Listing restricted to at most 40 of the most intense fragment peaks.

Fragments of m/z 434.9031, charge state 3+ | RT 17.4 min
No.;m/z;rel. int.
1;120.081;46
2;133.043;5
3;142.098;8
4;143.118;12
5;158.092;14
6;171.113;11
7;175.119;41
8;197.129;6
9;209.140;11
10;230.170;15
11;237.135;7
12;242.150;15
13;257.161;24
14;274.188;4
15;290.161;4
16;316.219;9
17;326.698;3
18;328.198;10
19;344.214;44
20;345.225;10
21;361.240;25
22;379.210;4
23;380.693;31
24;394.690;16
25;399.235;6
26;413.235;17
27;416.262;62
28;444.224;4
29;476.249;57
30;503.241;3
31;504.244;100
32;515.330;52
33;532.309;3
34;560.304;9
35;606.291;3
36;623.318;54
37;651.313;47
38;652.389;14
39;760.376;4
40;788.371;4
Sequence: [TMT6plex]-NC[Carbamidomethyl]FHVAAVR
Certainty: 99%
Not ruled out: none close
Modified residues: a TMT 6/10/11-plex tag on the N-terminus and carbamidomethylation on C2
Backbone bonds with an ion: 8 of 8
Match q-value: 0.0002
Source protein: N-terminal EF-hand calcium-binding protein 2 (Necab2, F1LQY6)
Residues: 321-329
Measured neutral mass: 1301.687 Da
Order not fixed by the main ion series: none
Peak identities: y1 +R (175.119) | y2 +V (274.188) | y3 +A (345.225) | y4 +A (416.262) | y5 +V (515.330) | y6 +H (652.389) | y6²⁺ (326.698) | b1 +[TMT6plex]-N (344.214) | b2 +C[Carbamidomethyl] (504.244) | b3 +F (651.313) | b4 +H (788.371) | b4²⁺ (394.690) | b5²⁺ +V (444.224) | y1-NH3 (158.092) | y2-NH3 (257.161) | y3-NH3 (328.198) | y4-NH3 (399.235) | a1 (316.219) | a2 (476.249) | a3 (623.318) | a4 (760.376) | int VA-CO (143.118) | int VA (171.113) | int HV-CO (209.140) | int HV (237.135) | int VAA (242.150) | int HVAA (379.210) | F immonium (120.081) | C(cam) immonium (133.043) | cleaved tag (230.170)

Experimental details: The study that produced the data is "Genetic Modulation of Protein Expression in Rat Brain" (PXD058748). Origin (species): Rattus norvegicus. The sample: material: whole brain. Digestion: trypsin. Acquisition details: instrument Orbitrap Fusion, fragmentation HCD.